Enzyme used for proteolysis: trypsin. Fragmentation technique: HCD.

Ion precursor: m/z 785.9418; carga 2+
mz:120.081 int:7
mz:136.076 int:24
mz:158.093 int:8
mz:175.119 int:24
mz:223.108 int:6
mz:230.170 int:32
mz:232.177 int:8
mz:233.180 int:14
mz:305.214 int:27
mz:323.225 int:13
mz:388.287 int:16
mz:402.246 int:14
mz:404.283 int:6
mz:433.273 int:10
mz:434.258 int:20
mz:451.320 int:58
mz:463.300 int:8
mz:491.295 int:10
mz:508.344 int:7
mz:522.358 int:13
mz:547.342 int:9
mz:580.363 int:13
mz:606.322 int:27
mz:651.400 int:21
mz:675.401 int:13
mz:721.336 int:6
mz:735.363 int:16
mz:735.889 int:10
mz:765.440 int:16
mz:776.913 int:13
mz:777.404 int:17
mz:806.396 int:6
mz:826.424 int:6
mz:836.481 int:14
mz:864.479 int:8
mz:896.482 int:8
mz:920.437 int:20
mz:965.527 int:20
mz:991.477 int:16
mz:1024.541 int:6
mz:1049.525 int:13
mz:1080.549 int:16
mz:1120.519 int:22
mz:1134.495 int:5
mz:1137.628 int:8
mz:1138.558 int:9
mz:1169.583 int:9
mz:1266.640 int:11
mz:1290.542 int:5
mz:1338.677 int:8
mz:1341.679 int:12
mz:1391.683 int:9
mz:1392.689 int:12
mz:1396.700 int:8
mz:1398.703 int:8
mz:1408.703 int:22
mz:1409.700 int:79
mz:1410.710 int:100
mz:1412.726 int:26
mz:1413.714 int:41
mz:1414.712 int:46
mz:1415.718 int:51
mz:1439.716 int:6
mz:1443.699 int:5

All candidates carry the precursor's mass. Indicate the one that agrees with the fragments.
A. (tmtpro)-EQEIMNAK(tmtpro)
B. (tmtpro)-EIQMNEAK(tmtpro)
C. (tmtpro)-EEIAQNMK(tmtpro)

Answer: B

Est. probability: 0.99
Annotation: {"451.320": "y1", "305.214": "whole tag", "651.400": "y3", "434.258": "b1", "765.440": "y4", "522.358": "y2", "675.401": "b3", "1049.525": "b6", "547.342": "b2", "1137.628": "y7", "896.482": "y5", "1024.541": "y6"}